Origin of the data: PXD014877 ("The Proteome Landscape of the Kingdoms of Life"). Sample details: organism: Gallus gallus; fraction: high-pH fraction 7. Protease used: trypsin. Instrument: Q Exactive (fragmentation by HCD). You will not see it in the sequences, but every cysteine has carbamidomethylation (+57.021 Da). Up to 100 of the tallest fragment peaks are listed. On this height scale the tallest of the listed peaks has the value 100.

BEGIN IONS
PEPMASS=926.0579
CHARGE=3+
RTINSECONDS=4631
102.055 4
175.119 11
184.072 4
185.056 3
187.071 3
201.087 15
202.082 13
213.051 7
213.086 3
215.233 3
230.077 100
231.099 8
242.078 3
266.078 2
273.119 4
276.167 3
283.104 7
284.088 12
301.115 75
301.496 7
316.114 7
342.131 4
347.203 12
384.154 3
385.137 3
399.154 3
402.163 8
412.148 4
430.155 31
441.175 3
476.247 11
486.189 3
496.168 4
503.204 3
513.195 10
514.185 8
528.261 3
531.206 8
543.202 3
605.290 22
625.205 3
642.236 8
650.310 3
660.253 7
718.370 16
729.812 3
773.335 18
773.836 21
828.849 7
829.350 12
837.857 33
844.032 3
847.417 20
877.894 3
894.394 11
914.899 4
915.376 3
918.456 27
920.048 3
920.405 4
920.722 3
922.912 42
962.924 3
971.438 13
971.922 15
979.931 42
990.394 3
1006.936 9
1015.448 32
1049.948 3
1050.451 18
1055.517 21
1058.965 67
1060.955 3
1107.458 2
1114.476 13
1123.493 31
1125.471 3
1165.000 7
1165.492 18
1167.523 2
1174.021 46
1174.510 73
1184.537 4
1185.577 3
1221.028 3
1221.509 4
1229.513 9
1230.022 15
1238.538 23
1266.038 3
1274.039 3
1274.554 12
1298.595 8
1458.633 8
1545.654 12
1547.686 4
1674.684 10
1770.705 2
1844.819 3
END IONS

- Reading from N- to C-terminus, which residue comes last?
  The residue is arginine (R).

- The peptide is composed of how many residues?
  Peptide length = 25 residues.

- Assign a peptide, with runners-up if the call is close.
  1) NDAETESANGLESCNEHAEIEEATR [secure]

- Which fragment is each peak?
  y1 (175.12), y2 (276.17), y3 (347.20), y4 (476.25), y5 (605.29), y6 (718.37), y7 (847.42), y8 (918.46), y9 (1055.52), y9^2 (528.26), y10 (1184.54), y11 (1298.60), y12 (1458.63), y12^2 (729.81), y13 (1545.65), y13^2 (773.34), y14 (1674.68), y14^2 (837.86), y15^2 (894.39), y16 (1844.82), y16^2 (922.91), y17^2 (979.93), y18^2 (1015.45), y19^2 (1058.97), y20^2 (1123.49), y21^2 (1174.02), y22^2 (1238.54), y23^2 (1274.04), b2 (230.08), b3 (301.12), b4 (430.16), b5 (531.21), b6 (660.25), y10-NH3 (1167.52), y14-H2O^2 (828.85), y14-NH3^2 (829.35), y18-NH3^2 (1006.94), y19-H2O^2 (1049.95), y19-NH3^2 (1050.45), y20-H2O^2 (1114.48), y21-H2O^2 (1165.00), y21-NH3^2 (1165.49), y22-H2O^2 (1229.51), y22-NH3^2 (1230.02), b2-NH3 (213.05), b3-H2O (283.10), b3-NH3 (284.09), b4-H2O (412.15), b5-H2O (513.20), b5-NH3 (514.19), b6-H2O (642.24), a2 (202.08), a3 (273.12), a4 (402.16), precursor-H2O^3 (920.05), internal-DA (187.07), internal-AE (201.09), internal-ET-H2O (213.09), internal-ET (231.10), internal-DAE (316.11), Imm-E (102.06), y13^2+i (773.84)

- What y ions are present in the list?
  y1, y2, y3, y4, y5, y6, y7, y8, y9, y10, y11, y12, y13, y14, y15, y16, y17, y18, y19, y20, y21, y22 and y23.

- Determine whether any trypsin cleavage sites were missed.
  No.